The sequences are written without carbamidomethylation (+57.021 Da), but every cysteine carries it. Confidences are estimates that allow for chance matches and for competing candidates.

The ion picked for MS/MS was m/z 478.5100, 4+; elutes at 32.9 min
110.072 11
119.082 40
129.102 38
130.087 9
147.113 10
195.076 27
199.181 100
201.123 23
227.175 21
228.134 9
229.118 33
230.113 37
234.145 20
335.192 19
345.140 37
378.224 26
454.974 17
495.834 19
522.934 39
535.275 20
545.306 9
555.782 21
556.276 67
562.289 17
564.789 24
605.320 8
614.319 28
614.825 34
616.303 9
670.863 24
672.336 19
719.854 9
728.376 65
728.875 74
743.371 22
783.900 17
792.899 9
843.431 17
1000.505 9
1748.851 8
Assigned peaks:
| m/z | ion |
|---|---|
| 743.371 | y5 |
| 1000.505 | y7 +EK |
| 564.789 | y8(2+) +Q |
| 614.319 | y9(2+) +V |
| 670.863 | y10(2+) +L |
| 728.376 | y11(2+) +D |
| 562.289 | y13(3+) +TQ |
| 227.175 | b2 +LL |
| 555.782 | y8-18(2+) |
| 556.276 | y8-17(2+) |
| 605.320 | y9-18(2+) |
| 199.181 | a2 |
| 201.123 | internal DL-28 |
| 228.134 | internal VQ |
| 229.118 | internal DL |
| 230.113 | internal TQ |
| 345.140 | internal TQD |
| 614.825 | y9(2+) isotope |
| 728.875 | y11(2+) isotope |
First choice: LLTQDLVQEKYLEYR, almost certain
Mods: none | Formula: C87H139N21O27 | Theoretical neutral mass: 1910.0149 Da | Mass error: -2.1 ppm | Source protein: Melanoma-associated antigen 1 (MAGEA1, P43355) | Position in protein: 238-252 | Neutral mass: 1910.011 Da | Residues whose order the peaks leave open: T3-Q4, E9-K10, Y11-R15

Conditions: Organism(s): Homo sapiens. Digestion: trypsin. Fragmentation technique: HCD.